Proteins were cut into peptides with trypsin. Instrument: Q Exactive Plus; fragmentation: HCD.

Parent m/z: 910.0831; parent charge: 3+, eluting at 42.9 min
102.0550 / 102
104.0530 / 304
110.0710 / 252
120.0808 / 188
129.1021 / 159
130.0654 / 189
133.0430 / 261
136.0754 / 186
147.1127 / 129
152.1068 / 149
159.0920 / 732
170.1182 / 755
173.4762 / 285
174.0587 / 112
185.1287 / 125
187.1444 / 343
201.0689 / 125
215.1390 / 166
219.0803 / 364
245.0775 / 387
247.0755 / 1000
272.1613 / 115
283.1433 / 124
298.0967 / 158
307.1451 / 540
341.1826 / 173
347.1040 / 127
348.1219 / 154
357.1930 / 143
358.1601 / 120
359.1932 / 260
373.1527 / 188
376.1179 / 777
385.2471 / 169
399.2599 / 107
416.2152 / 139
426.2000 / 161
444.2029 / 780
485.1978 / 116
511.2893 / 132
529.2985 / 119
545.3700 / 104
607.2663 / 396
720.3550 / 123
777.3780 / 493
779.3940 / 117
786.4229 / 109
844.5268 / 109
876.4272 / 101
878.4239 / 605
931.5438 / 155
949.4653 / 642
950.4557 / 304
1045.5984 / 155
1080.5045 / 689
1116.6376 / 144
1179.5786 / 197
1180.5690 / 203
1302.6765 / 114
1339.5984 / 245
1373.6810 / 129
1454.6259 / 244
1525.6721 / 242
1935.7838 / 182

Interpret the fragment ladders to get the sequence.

The neutral mass is 2727.227 Da for the 3+ precursor at m/z 910.0831.

Series: y; read from: C-terminus; start: water plus a proton (19.018):
y1 147.1127: +128.0949 = K
y2 307.1451: +160.0324 = C(+57.02)
y3 444.2029: +137.0578 = H
y4 607.2663: +163.0634 = Y
y5 720.3550: +113.0887 = L/I
y6 777.3780: +57.0230 = G
y7 878.4239: +101.0459 = T
y8 949.4653: +71.0414 = A
y9 1080.5045: +131.0392 = M
y10 1179.5786: +99.0741 = V
y11 1339.5984: +160.0198 = C(+57.02)
y12 1454.6259: +115.0275 = D
y13 1525.6721: +71.0462 = A
MH+ exceeds the last y ion by 1202.56, corresponding to a stretch that the mass alone does not identify

b ions: N-terminus first, starting mass one proton (1.007):
b2 247.0755: +246.0682 = a gap that may be D + M (this step gives no order)
b3 376.1179: +129.0424 = E

Across the two ladders, b 376.1179 to the complement of y 1525.6721: 827.45 = a stretch that the mass alone does not identify

That gives <246.0682>E<827.45>ADC[Carbamidomethyl]VMATGLYHC[Carbamidomethyl]K; these steps do not settle the rest. Leu and Ile weigh the same, so both are written L.

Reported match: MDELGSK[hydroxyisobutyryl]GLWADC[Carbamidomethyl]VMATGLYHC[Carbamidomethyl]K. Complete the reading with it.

246.0682 = MD (calculated 246.067)
827.45 = LGSK[hydroxyisobutyryl]GLW (calculated 827.454)
The peptide's calculated mass is 2727.217 Da.

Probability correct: 90%
Fragment ions:
  102.0550 imm. E
  104.0530 imm. M
  110.0710 imm. H
  129.1021 y1-18
  133.0430 imm. C(cam)
  136.0754 imm. Y
  147.1127 y1
  159.0920 imm. W
  219.0803 a2
  245.0775 internal-DE
  247.0755 b2
  272.1613 internal-K[hydroxyisobutyryl]G
  298.0967 internal-HC[Carbamidomethyl]
  307.1451 y2
  341.1826 internal-GSK[hydroxyisobutyryl]-18
  347.1040 internal-ADC[Carbamidomethyl]
  348.1219 a3
  357.1930 internal-GLW
  358.1601 internal-DEL
  359.1932 internal-GSK[hydroxyisobutyryl]
  373.1527 internal-WAD
  376.1179 b3
  385.2471 internal-K[hydroxyisobutyryl]GL
  416.2152 internal-GSK[hydroxyisobutyryl]G
  444.2029 y3
  607.2663 y4
  720.3550 y5
  777.3780 y6
  878.4239 y7
  949.4653 y8
  1080.5045 y9
  1179.5786 y10
  1339.5984 y11
  1454.6259 y12
  1525.6721 y13